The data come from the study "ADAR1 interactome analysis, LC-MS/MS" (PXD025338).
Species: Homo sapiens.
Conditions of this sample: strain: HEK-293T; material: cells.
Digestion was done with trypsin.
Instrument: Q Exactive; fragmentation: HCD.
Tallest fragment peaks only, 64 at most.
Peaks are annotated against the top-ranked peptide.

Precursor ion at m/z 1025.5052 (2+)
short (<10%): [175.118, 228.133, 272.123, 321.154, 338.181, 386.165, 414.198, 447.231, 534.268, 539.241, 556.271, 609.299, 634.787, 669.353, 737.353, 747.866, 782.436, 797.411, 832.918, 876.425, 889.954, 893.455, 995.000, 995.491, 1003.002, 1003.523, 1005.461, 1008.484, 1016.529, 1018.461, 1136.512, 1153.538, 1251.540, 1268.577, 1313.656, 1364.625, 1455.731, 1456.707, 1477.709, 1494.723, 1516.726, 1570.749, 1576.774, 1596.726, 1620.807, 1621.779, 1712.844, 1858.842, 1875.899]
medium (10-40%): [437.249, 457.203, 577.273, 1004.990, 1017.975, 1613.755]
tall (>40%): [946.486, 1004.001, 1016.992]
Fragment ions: [(175.12, "y1"), (228.13, "internal-IN"), (272.12, "b2"), (321.15, "y2-NH3"), (338.18, "y2"), (386.17, "b3"), (437.25, "y3"), (457.20, "b4"), (534.27, "y4-H2O"), (539.24, "b5-NH3"), (556.27, "b5"), (577.27, "y9++"), (609.30, "y5"), (634.79, "y10++"), (669.35, "b6"), (737.35, "y6"), (747.87, "y12++"), (782.44, "b7"), (797.41, "y13++"), (832.92, "y14++"), (876.43, "y7-NH3"), (889.95, "y15++"), (893.46, "y7"), (946.49, "y16++"), (1005.46, "y8-NH3"), (1016.99, "parent-NH3++"), (1136.51, "y9-NH3"), (1153.54, "y9"), (1251.54, "y10-NH3"), (1268.58, "y10"), (1313.66, "b11"), (1364.63, "y11-NH3"), (1477.71, "y12-NH3"), (1494.72, "y12"), (1576.77, "y13-NH3"), (1596.73, "b14-NH3"), (1613.76, "b14"), (1712.84, "b15"), (1858.84, "b16-NH3"), (1875.90, "b16")]
Suggested sequence: [Carbamyl]-DINAVLIDMERQGDVYR, 85%
PTMs: carbamylation on the N-terminus | Precursor error: +0.4 ppm | Share of listed intensity explained: 71% | Bonds covered: 14 of 16 | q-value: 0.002 | Source protein: Double-stranded RNA-specific adenosine deaminase (ADAR, P55265) | Taxon: Homo sapiens | Order not shown by the fragments: M9-E10, G13-D14